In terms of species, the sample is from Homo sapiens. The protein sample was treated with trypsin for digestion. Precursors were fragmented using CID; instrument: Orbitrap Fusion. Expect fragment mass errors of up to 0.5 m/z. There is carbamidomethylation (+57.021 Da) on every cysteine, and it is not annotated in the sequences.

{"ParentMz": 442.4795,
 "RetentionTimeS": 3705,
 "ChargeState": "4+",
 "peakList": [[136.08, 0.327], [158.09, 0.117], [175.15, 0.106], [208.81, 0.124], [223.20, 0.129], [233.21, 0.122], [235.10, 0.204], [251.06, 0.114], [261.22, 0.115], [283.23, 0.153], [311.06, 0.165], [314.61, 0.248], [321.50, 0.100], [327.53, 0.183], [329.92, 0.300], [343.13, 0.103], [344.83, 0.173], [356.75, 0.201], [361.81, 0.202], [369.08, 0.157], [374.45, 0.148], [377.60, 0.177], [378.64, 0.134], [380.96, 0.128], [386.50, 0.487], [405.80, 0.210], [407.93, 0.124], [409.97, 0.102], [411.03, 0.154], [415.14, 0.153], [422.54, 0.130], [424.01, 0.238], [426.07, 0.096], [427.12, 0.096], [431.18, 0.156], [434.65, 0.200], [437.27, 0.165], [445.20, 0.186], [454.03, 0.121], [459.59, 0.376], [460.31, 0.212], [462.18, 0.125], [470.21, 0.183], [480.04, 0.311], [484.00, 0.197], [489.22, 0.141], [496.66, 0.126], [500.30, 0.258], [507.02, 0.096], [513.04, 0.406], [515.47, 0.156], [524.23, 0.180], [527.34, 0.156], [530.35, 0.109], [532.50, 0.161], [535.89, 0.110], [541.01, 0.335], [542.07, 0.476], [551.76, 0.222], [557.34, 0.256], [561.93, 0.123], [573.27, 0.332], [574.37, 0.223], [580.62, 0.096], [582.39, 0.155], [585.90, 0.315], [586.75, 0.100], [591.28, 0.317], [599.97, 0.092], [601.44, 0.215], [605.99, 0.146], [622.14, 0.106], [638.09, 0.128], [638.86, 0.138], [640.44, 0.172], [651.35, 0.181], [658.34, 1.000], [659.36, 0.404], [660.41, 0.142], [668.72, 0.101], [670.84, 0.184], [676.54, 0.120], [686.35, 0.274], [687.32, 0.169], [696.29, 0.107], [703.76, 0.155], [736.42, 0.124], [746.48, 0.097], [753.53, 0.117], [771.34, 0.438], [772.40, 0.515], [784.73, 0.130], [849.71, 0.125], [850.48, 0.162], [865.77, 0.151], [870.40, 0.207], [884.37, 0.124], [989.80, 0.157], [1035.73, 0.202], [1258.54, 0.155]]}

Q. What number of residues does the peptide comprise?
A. 15 residues long.

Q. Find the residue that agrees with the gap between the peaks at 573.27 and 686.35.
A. The distance between the peaks is 113.08, which fits the residue mass of leucine or isoleucine (L/I), 113.08.

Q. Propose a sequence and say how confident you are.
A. LKDSELYFLGTDTHK
Assignment confidence: 0.99

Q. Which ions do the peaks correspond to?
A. 136.08 [immonium Y] | 329.92 [y6^2] | 386.50 [y7^2] | 459.59 [y8^2] | 500.30 [y4] | 541.01 [b14^3 or y9^2] | 573.27 [b5] | 601.44 [y5] | 658.34 [y6] | 659.36 [y6 iso1] | 686.35 [b6] | 771.34 [y7]

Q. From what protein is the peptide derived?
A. HMG domain-containing protein 4 (HMGXB4, Q9UGU5), residues 59 to 73.

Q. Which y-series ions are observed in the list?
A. y4, y5, y6, y7 and y8.

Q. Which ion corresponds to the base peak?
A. The identity of the m/z 658.34 peak is y6: the last 6 residues (GTDTHK), charge 1+.